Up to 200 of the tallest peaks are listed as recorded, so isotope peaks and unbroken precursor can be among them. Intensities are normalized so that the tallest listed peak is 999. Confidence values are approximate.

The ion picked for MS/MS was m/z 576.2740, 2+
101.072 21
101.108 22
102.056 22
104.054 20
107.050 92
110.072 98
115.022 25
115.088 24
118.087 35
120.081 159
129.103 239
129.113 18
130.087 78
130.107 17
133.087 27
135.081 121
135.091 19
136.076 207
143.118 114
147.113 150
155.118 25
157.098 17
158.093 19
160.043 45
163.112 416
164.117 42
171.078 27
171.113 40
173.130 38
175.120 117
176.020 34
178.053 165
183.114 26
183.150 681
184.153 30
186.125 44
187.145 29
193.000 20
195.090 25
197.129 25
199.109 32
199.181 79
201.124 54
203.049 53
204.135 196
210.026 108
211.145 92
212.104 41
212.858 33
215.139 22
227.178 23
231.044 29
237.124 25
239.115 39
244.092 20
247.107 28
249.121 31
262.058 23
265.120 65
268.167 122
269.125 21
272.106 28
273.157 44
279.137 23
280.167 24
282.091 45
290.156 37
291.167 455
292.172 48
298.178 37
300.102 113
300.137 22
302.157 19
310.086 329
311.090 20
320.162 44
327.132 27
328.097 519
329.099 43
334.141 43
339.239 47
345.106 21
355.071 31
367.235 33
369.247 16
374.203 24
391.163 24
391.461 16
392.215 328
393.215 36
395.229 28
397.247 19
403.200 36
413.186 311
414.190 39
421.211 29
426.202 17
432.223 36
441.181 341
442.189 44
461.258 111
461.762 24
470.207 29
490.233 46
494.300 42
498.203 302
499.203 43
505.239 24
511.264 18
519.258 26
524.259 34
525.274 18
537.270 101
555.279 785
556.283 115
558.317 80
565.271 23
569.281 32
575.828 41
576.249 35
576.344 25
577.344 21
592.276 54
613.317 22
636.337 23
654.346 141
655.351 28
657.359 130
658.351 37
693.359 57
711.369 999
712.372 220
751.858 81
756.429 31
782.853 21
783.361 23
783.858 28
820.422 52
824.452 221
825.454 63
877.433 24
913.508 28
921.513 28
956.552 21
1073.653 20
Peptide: C(+39.99)SPIGVYTSGK
Probability correct: 0.75
Observed mass: 1150.533 Da
Peak annotations:
  147.113 y1
  204.135 y2
  291.167 y3
  392.215 y4
  555.279 y5
  654.346 y6
  711.369 y7
  824.452 y8
  921.513 y9
  461.258 y9^2
  231.044 b2
  328.097 b3
  441.181 b4
  498.203 b5
  129.103 y1-18
  130.087 y1-17
  186.125 y2-18
  273.157 y3-18
  374.203 y4-18
  537.270 y5-18
  636.337 y6-18
  693.359 y7-18
  310.086 b3-18
  203.049 a2
  300.102 a3
  413.186 a4
  470.207 a5
  143.118 int IG-28
  157.098 int GV
  171.113 int IG
  183.150 int PI-28
  211.145 int PI
  237.124 int YT-28
  247.107 int YT-18
  265.120 int YT
  268.167 int PIG
  280.167 int SPI-18
  298.178 int SPI
  320.162 int GVY
  367.235 int PIGV
  421.211 int GVYT
  101.108 immonium K
  136.076 immonium Y
  130.107 y1-18 M+1
  184.153 int PI-28 M+1
  292.172 y3 M+1
  311.090 b3-18 M+1
  329.099 b3 M+1
  393.215 y4 M+1
  414.190 a4 M+1
  461.762 y9^2 M+1
  499.203 b5 M+1
  556.283 y5 M+1
  655.351 y6 M+1
  712.372 y7 M+1
  825.454 y8 M+1

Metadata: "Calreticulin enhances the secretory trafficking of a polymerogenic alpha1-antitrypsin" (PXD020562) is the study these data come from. Biological source: Homo sapiens. Sample conditions: strain: Huh7.5; material: hepatoma cells; treatment: transfected with eYFP-ATZ; extract: GFP-Trap pull-down of eYFP-ATZ. The protease here was trypsin. Method used for fragmentation: HCD.